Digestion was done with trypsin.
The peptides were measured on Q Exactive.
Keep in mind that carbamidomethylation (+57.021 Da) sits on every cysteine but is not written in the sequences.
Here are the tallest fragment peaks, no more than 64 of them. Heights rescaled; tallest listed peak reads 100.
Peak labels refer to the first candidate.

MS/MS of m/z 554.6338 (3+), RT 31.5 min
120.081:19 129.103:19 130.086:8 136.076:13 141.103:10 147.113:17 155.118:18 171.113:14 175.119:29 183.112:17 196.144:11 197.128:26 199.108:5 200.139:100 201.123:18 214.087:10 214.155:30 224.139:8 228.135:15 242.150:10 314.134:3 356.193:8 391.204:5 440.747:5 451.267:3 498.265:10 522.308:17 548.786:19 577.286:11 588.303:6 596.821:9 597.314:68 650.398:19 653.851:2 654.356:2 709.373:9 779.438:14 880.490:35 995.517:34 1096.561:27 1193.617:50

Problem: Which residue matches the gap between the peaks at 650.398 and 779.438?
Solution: The spacing comes out at 129.040. That corresponds to glutamate (E), residue mass 129.043.

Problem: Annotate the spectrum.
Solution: 175.119 -> y1, 451.267 -> y3, 522.308 -> y4, 650.398 -> y5, 779.438 -> y6, 880.490 -> y7, 440.747 -> y7^2, 995.517 -> y8, 498.265 -> y8^2, 1096.561 -> y9, 548.786 -> y9^2, 1193.617 -> y10, 597.314 -> y10^2, 653.851 -> y11^2, 228.135 -> b2, 356.193 -> b3, 588.303 -> y10-H2O^2, 709.373 -> y12-NH3^2, 200.139 -> a2, 171.113 -> internal-PT-CO, 199.108 -> internal-PT, 214.155 -> internal-IQ-CO, 242.150 -> internal-IQ, 314.134 -> internal-PTN[Deamidated], 136.076 -> imm Y, 654.356 -> y11^2+i

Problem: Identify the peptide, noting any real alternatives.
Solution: NIQLPTN[Deamidated]TEKAYLR - almost certain, 99%